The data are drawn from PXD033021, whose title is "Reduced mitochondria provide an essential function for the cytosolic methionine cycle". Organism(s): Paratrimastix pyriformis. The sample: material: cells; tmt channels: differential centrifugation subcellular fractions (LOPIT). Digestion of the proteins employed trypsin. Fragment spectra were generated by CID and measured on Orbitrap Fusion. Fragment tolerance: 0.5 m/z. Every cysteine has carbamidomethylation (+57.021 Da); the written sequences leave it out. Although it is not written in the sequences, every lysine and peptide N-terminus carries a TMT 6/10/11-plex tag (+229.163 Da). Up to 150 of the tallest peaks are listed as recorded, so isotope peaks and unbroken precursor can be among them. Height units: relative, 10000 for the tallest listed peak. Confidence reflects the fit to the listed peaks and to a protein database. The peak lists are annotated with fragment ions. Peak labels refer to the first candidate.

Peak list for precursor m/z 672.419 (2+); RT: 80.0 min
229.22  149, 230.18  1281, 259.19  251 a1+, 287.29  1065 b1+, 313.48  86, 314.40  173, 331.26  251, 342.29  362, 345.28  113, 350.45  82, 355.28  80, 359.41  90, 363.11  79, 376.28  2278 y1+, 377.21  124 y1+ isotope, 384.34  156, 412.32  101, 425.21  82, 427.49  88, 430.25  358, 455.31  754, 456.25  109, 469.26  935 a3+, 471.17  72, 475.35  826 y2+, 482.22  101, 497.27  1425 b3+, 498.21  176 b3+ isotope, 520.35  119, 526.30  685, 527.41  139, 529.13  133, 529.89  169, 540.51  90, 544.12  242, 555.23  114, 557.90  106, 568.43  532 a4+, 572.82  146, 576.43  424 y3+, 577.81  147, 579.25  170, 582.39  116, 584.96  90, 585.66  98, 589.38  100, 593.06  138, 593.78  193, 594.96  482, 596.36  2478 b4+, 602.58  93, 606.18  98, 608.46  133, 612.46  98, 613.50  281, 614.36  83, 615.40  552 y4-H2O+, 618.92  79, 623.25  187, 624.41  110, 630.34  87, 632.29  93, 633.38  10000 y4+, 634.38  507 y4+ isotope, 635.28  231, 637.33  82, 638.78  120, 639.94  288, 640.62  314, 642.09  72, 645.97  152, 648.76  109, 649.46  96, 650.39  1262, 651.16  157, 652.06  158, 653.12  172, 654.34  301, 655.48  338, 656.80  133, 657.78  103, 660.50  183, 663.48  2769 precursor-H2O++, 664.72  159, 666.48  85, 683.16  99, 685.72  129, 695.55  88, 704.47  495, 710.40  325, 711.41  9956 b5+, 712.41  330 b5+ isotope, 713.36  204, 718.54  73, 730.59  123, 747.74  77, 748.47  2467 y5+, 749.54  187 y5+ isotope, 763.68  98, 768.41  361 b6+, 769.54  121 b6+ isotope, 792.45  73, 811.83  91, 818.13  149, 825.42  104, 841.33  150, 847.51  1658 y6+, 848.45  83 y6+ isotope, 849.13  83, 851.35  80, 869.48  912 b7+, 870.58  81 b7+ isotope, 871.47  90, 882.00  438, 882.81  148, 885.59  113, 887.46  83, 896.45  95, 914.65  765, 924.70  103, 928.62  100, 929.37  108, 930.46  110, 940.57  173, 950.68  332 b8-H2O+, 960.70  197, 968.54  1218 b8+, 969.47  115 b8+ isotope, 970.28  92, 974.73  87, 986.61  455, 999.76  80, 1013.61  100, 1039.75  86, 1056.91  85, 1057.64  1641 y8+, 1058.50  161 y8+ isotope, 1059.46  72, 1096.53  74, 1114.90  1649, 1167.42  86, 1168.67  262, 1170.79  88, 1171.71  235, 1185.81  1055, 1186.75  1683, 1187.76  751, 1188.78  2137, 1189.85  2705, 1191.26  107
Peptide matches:
1. GPIVDGTVK | 0.99
Molecular formula: C55[13C]8H108N12[15N]2O17
Monoisotopic mass: 1342.8226 Da
Protein: NYN domain-containing protein (PAPYR_2716, A0ABQ8UR02)
Neutral mass: 1342.823 Da